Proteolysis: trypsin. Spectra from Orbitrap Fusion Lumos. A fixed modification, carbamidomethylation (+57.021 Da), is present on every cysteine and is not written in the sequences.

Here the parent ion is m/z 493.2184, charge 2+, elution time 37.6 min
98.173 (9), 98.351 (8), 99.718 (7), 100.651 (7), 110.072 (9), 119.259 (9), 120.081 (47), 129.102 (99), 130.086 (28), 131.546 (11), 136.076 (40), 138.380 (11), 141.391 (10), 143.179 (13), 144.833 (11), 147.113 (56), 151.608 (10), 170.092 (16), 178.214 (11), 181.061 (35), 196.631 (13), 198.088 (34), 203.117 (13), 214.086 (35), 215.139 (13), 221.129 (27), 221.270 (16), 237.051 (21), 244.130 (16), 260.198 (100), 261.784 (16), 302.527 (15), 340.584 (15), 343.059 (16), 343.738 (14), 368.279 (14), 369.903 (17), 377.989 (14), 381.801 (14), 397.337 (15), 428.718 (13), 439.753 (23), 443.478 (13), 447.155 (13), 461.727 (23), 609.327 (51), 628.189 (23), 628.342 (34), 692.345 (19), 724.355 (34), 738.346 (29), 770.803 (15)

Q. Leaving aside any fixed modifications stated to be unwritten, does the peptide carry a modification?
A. Yes. Modification(s): oxidation on M2.

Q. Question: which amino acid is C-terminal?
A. Lysine (K)

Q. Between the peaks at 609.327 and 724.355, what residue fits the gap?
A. The spacing of 115.028 matches aspartate (D), whose residue mass is 115.027.

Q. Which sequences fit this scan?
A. NM(ox)DFSDIK, firm, 99%

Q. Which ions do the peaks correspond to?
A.
120.081  immonium F
129.102  y1-H2O
130.086  y1-NH3
147.113  y1
198.088  b2-CH4SO
260.198  y2
609.327  y5
724.355  y6

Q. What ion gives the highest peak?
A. The identity of the m/z 260.198 peak is y2: the last 2 residues (IK), charge 1+.

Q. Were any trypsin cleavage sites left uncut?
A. Count: 0.